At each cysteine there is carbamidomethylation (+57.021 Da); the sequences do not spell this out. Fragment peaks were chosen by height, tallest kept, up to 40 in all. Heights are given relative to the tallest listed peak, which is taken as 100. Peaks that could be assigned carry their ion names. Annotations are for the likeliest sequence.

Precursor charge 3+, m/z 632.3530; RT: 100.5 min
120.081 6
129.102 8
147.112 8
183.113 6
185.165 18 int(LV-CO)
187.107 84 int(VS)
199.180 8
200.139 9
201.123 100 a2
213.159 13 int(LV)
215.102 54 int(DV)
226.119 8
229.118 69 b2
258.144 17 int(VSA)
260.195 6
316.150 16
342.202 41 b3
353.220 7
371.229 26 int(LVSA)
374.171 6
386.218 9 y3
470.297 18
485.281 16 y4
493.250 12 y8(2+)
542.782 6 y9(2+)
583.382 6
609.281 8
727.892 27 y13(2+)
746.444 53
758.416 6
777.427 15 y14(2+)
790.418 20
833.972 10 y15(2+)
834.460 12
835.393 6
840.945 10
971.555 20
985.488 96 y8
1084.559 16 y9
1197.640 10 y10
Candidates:
* DILVSAVLVPCKDVPNR (prob. 0.99)
Calculated monoisotopic mass: 1894.0346 Da | Cleavages seen: 8 of 16 | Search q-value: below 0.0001 | Neutral mass: 1894.037 Da

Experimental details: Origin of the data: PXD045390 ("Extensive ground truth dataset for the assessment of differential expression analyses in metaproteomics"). Protease used: trypsin. The instrument in this experiment was Orbitrap Exploris 480; ions were fragmented by HCD.